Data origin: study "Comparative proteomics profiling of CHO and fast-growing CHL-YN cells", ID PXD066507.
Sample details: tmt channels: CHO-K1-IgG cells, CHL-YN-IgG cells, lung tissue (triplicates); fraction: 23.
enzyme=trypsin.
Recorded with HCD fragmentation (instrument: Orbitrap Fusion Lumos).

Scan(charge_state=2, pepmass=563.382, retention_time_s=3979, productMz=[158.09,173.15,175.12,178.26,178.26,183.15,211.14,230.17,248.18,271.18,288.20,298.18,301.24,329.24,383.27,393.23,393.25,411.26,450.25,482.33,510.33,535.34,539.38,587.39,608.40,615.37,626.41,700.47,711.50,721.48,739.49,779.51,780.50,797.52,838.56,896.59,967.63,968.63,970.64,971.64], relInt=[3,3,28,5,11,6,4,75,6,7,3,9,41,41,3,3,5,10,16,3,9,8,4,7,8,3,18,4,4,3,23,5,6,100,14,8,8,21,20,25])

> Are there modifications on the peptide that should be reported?
Yes. Modification list: a TMT 6/10/11-plex tag on the N-terminus.

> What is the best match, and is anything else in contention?
* [+229.1629]-VPISLVLR [0.99]

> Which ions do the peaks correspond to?
158.09 is y1-NH3; 175.12 is y1; 183.15 is PI-CO internal; 211.14 is PI internal; 230.17 is whole tag; 271.18 is y2-NH3; 288.20 is y2; 298.18 is PIS internal; 301.24 is a1; 329.24 is b1; 411.26 is PISL internal; 510.33 is PISLV internal; 539.38 is b3; 587.39 is y5; 608.40 is b4-H2O; 626.41 is b4; 700.47 is y6; 711.50 is a5; 721.48 is b5-H2O; 739.49 is b5; 779.51 is y7-H2O; 780.50 is y7-NH3; 797.52 is y7; 838.56 is b6

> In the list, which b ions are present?
b1, b3, b4, b5 and b6.

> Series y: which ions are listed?
y1, y2, y5, y6 and y7.